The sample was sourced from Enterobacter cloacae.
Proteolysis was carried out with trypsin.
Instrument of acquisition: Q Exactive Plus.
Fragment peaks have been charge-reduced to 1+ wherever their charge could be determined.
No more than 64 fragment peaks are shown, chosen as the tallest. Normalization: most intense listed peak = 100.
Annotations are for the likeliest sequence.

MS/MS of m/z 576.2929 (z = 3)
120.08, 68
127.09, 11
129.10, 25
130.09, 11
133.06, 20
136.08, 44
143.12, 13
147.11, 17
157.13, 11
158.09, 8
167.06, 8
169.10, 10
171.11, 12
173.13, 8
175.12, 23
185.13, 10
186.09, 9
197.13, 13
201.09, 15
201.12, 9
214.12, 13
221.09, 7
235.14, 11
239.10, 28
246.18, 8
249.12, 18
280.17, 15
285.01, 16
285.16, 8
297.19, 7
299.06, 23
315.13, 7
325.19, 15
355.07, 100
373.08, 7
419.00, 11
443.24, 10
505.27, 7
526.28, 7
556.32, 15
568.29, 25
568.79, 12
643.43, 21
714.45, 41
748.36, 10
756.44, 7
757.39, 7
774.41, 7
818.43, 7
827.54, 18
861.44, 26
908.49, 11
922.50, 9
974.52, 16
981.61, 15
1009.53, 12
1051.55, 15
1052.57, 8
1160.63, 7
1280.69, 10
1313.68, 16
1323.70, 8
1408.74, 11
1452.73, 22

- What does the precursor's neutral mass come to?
  The expression (m/z − 1.00728) × 3 evaluates to 1725.857 Da.

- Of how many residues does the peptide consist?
  It contains 15 residues.

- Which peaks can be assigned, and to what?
  147.11 y(1) | 246.18 y(2) | 922.50 y(8) | 1051.55 y(9) | 526.28 y(9)^2+ | 1313.68 y(11) | 757.39 y(13)^2+ | 214.12 b(2) | 285.16 b(3) | 129.10 y(1)-H2O | 130.09 y(1)-NH3 | 315.13 internal NAE | 120.08 imm. F | 136.08 imm. Y

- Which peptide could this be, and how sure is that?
  VNAEYVENFTKGEVK
Assignment confidence: 99%
Other possibilities: none in contention

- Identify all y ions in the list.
  y1, y2, y8, y9, y11 and y13.